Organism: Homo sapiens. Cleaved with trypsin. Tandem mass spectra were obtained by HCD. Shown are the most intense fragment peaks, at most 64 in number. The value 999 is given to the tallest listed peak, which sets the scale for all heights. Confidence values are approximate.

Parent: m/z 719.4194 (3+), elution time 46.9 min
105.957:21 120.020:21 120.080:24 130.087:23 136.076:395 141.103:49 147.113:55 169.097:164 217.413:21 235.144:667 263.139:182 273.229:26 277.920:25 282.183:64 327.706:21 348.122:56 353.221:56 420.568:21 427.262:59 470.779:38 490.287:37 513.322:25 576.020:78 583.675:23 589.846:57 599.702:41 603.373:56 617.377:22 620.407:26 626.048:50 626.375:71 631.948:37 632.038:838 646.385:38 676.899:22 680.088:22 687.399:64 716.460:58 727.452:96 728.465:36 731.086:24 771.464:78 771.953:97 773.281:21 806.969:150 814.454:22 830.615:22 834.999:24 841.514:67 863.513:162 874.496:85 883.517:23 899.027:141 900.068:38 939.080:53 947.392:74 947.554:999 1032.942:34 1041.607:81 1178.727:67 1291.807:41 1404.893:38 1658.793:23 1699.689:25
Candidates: {"YVPAIAHLIHSLNPVREVK": 0.99}
Modified residues: none
Chemical formula: C100H162N28O25
Precursor mass error: +4.5 ppm
Bonds covered: 10 of 18
Observed mass: 2155.236 Da
Order not shown by the fragments: Y1-V2, H7-L8, S11-N13, P14-V18
Peak identities:
y(1)-NH3	130.087
immonium Y	136.076
internal-PA-CO	141.103
y(1)	147.113
internal-PA	169.097
a(2)	235.144
b(2)	263.139
internal-PAI	282.183
internal-PAIA	353.221
y(4)-H2O	513.322
y(10)^2	589.846
y(17)^3	632.038
y(11)^2	646.385
y(6)	727.452
y(13)^2	771.464
y(14)^2	806.969
y(15)^2	863.513
y(16)^2	899.027
y(17)^2	947.554
y(9)	1041.607